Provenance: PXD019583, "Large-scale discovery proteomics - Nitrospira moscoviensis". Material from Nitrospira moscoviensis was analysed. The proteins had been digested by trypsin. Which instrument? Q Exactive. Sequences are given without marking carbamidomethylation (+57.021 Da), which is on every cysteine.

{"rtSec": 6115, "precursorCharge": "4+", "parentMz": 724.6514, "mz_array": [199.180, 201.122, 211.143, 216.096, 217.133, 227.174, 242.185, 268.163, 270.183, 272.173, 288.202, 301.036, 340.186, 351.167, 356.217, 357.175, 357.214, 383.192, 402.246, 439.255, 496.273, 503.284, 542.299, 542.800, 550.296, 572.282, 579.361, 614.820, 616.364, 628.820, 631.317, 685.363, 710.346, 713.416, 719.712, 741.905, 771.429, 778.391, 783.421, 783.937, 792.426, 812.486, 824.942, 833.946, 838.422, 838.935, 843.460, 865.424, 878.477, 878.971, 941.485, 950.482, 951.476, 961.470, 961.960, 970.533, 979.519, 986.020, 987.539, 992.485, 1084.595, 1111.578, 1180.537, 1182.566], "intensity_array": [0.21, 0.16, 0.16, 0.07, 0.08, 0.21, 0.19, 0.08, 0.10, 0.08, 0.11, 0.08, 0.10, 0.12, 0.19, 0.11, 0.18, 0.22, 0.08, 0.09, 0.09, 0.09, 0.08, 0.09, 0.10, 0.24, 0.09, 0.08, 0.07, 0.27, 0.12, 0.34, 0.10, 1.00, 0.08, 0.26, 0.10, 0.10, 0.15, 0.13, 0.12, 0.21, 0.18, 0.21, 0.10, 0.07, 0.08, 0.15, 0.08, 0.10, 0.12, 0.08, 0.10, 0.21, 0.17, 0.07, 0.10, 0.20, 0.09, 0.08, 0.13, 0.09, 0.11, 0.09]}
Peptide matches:
  YRNSVDTIGHILLTTASGALVPLGDLAK | 90%
Modified residues: none
Chemical formula: C129H215N35O40
Calculated monoisotopic mass: 2894.5866 Da
Precursor error: -3.5 ppm
Intensity explained: 55%
Bond coverage: 12 of 27
Measured neutral mass: 2894.576 Da
Order not fixed by the main ion series: Y1-H10, T15-A16, S17-G18, G24-K28
Peak identities:
| m/z | ion |
|---|---|
| 503.28 | y5+ |
| 616.36 | y6+ |
| 713.42 | y7+ |
| 357.21 | y7++ |
| 812.49 | y8+ |
| 572.28 | b10++ |
| 628.82 | b11++ |
| 685.36 | b12++ |
| 741.91 | b13++ |
| 792.43 | b14++ |
| 878.48 | b16++ |
| 950.48 | b18++ |
| 986.02 | b19++ |
| 201.12 | y2-NH3+ |
| 783.42 | b14-H2O++ |
| 833.95 | b15-H2O++ |
| 941.49 | b18-H2O++ |
| 199.18 | int IL-CO |
| 211.14 | int PL |
| 216.10 | int ASG |
| 227.17 | int IL |
| 268.16 | int PLG |
| 357.18 | int GDLA |
| 383.19 | int PLGD |
| 496.27 | int PLGDL |
| 878.97 | b16++ 13C |